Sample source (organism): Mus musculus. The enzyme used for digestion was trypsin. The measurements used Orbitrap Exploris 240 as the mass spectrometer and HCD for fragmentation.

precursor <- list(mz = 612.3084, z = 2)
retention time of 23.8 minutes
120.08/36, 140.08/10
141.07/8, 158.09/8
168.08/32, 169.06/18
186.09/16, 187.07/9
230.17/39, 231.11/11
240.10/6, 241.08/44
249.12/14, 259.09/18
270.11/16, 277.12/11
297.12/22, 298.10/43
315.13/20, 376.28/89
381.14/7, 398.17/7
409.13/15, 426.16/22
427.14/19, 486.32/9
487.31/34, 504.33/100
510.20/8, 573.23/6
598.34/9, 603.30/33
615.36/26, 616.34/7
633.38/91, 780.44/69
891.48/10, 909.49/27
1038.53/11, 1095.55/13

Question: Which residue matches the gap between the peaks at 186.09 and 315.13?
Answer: Observed 129.04, residue mass 129.04, matched to glutamate (E).

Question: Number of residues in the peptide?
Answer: Residue count: 8.

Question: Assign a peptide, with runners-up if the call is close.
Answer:
  QGEEFEQK[TMT6plex] (confidence 99%)

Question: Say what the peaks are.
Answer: immonium F = 120.08 | a_2 = 158.09 | b_2-H2O = 168.08 | b_2-NH3 = 169.06 | b_2 = 186.09 | int(GE) = 187.07 | whole tag = 230.17 | int(EE-H2O) = 241.08 | int(EF-CO) = 249.12 | int(EE) = 259.09 | int(EF) = 277.12 | b_3-H2O = 297.12 | b_3-NH3 = 298.10 | b_3 = 315.13 | y_1 = 376.28 | b_4-H2O = 426.16 | b_4-NH3 = 427.14 | y_2-H2O = 486.32 | y_2-NH3 = 487.31 | y_2 = 504.33 | b_5-H2O = 573.23 | parent-H2O++ = 603.30 | y_3-H2O = 615.36 | y_3-NH3 = 616.34 | y_3 = 633.38 | y_4 = 780.44 | y_5-H2O = 891.48 | y_5 = 909.49 | y_6 = 1038.53 | y_7 = 1095.55